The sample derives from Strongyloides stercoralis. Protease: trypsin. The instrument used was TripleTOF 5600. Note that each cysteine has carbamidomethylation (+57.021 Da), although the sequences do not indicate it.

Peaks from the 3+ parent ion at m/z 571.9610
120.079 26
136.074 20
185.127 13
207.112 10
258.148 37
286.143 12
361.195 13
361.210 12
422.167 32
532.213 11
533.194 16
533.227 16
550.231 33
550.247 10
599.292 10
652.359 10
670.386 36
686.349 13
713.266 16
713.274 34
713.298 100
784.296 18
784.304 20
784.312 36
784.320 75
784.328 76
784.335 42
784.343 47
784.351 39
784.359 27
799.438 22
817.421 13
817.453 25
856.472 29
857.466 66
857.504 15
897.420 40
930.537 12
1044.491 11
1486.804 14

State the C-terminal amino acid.
Lysine (K)

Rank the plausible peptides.
IALTAAEFLAYQCDK - 99%

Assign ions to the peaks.
422.167 = y3 | 550.231 = y4 | 713.298 = y5 | 784.328 = y6 | 897.420 = y7 | 1044.491 = y8 | 185.127 = b2 | 670.386 = b7 | 817.453 = b8 | 930.537 = b9 | 532.213 = y4-18 | 652.359 = b7-18 | 799.438 = b8-18 | 120.079 = imm F | 136.074 = imm Y

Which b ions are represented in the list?
b2, b7, b8 and b9.